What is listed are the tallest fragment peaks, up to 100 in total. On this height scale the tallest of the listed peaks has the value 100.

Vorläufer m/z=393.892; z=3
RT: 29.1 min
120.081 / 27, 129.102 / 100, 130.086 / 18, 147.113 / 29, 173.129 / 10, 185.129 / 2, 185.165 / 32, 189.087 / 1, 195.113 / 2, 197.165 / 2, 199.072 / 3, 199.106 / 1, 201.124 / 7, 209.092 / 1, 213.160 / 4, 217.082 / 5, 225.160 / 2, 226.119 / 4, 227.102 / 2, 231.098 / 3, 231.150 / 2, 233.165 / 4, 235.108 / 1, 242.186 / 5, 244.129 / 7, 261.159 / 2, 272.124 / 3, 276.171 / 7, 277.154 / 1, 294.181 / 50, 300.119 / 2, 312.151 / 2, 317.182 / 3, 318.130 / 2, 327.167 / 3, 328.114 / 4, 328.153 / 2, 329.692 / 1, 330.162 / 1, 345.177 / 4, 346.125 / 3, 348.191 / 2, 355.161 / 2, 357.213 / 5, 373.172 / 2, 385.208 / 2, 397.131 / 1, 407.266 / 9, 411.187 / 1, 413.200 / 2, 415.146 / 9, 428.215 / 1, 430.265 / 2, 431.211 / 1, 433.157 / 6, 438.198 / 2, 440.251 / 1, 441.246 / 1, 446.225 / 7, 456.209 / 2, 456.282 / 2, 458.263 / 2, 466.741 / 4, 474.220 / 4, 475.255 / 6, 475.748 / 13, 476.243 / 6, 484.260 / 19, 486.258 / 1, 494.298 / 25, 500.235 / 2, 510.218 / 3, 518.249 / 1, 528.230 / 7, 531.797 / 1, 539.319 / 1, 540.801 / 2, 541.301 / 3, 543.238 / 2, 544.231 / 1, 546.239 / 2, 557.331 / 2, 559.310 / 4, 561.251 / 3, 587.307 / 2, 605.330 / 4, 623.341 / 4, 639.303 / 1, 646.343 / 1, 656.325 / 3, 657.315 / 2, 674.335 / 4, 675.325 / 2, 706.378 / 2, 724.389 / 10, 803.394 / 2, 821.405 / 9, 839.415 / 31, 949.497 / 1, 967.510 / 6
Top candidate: VIKDTESLFK (confidence 99%)
Mods: none; Explained intensity: 80%; Bonds covered: 9 of 9; Measured neutral mass: 1178.654 Da
Peaks accounted for: 129.102 [y1-H2O]; 294.181 [y2]; 185.165 [a2]; 839.415 [y7]; 147.113 [y1]; 120.081 [imm F]; 494.298 [y4]; 484.260 [y8(2+)]; 130.086 [y1-NH3]; 475.748 [y8-NH3(2+)]; 724.389 [y6]; 173.129 [internal SL-CO]; 407.266 [y3]; 821.405 [y7-H2O]; 276.171 [y2-H2O]; 201.124 [internal SL]; 244.129 [internal KD]; 433.157 [internal DTES]; 475.255 [y8-H2O(2+)]; 967.510 [y8]; 242.186 [internal IK]; 357.213 [internal IKD]; 217.082 [internal DT]; 213.160 [b2]; 623.341 [y5]; 474.220 [internal KDTE]; 345.177 [internal KDT]; 605.330 [y5-H2O]; 328.114 [internal DTE-H2O]; 233.165 [internal LF-CO]; 346.125 [internal DTE]; 327.167 [internal KDT-H2O]; 199.072 [internal DT-H2O]; 231.098 [internal TE]; 318.130 [internal TES]; 456.282 [b4]; 300.119 [internal TES-H2O]; 557.331 [b5]; 540.801 [y9(2+)]; 458.263 [internal IKDT]; 706.378 [y6-H2O]; 348.191 [internal SLF]; 261.159 [internal LF]; 949.497 [y8-H2O]; 277.154 [y2-NH3]; 189.087 [internal DT-CO]; 539.319 [b5-H2O]; 431.211 [internal TESL]; 531.797 [y9-H2O(2+)]

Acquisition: Experimental condition: run type: standard. For these spectra the fragmentation method was HCD. These are synthetic peptides, not a digest.